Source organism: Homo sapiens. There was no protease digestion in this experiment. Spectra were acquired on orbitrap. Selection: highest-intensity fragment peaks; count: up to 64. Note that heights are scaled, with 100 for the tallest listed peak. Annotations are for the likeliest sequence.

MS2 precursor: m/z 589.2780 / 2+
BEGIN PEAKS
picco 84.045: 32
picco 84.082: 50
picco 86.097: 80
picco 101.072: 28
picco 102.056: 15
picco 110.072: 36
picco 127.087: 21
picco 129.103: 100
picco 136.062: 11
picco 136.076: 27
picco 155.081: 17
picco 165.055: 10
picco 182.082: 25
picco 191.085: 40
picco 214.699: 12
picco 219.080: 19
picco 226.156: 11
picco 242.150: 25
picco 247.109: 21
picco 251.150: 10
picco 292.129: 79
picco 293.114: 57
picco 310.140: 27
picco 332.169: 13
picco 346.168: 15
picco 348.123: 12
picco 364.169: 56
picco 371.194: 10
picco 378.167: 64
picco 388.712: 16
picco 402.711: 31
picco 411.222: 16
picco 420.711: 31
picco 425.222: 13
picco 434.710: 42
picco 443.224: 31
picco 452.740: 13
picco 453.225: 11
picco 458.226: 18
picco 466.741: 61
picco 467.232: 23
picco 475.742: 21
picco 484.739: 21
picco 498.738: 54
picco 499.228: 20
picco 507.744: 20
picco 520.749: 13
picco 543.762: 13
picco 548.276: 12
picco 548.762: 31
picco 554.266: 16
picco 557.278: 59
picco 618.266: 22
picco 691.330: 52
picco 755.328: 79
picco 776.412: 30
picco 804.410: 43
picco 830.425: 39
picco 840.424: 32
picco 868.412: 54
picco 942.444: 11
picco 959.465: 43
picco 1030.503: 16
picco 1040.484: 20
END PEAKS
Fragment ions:
L/I immonium: 86.097
b(6): 755.328
y(2)-H2O: 292.129
b(6)^2: 378.167
precursor-CH4SO^2: 557.278
y(2)-NH3: 293.114
b(8)^2: 498.738
b(7): 868.412
b(6)-CH4SO: 691.330
y(7): 959.465
b(7)-CH4SO: 804.410
b(7)^2: 434.710
a(2): 191.085
y(6): 830.425
H immonium: 110.072
E-H2O immonium: 84.045
Q immonium: 101.072
y(2): 310.140
Y immonium: 136.076
y(1): 182.082
b(5): 618.266
b(2): 219.080
b(2)-CH4SO: 155.081
b(5)-CH4SO: 554.266
y(8): 1030.503
E immonium: 102.056
b(3): 348.123
y(7)-NH3: 942.444
Putative peptide: M[+15.9949]AENRHLQY
Reliability: 99%
Intensity explained: 56% | Protein match: Thiol S-methyltransferase TMT1B (TMT1B, Q6UX53) | Residues: 111-119 | Taxon: Homo sapiens | Residues whose order the peaks leave open: N4-R5